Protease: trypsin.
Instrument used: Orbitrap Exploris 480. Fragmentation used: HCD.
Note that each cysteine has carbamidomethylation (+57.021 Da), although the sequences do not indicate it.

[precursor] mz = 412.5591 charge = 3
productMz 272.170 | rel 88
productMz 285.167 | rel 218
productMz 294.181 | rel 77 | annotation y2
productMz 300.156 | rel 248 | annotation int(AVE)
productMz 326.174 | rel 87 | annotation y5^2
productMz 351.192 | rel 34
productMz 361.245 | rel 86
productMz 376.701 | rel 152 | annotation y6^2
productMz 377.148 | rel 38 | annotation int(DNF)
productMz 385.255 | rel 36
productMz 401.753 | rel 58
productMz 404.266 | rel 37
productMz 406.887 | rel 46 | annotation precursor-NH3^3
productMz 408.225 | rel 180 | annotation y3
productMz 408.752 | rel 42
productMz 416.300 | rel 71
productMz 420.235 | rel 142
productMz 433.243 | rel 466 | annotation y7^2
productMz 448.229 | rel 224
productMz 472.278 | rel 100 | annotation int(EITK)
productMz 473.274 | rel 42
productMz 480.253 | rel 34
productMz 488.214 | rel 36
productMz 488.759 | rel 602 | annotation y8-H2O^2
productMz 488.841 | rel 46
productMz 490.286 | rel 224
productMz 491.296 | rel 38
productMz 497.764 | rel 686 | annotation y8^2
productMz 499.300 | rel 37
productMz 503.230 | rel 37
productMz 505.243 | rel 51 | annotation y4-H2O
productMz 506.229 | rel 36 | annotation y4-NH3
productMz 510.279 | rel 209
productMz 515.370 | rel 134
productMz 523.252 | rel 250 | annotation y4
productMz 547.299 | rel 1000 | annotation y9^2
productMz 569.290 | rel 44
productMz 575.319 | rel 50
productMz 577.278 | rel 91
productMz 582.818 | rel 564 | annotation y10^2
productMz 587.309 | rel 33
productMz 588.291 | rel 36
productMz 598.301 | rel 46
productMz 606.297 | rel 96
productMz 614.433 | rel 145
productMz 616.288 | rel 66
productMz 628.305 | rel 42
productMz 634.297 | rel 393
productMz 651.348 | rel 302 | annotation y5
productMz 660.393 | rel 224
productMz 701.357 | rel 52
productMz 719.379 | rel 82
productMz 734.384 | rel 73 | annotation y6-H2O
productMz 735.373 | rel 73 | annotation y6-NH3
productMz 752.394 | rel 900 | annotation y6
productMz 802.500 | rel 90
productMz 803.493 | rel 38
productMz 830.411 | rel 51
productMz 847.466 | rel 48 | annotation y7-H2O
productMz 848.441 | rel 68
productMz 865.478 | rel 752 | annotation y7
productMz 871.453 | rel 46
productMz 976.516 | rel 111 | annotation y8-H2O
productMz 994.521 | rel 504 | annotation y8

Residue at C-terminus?
K (lysine).

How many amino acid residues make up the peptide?
11 residues.

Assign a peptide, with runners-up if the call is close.
AAVEITKDNFK
Estimated probability: 0.99

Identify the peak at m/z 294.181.
That peak, m/z 294.181, is y2: the last 2 residues (FK), charge 1+.

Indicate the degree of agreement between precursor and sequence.
-0.2 ppm, based on a calculated m/z of 412.5592.

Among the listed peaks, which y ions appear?
y2, y3, y4, y5, y6, y7, y8, y9 and y10.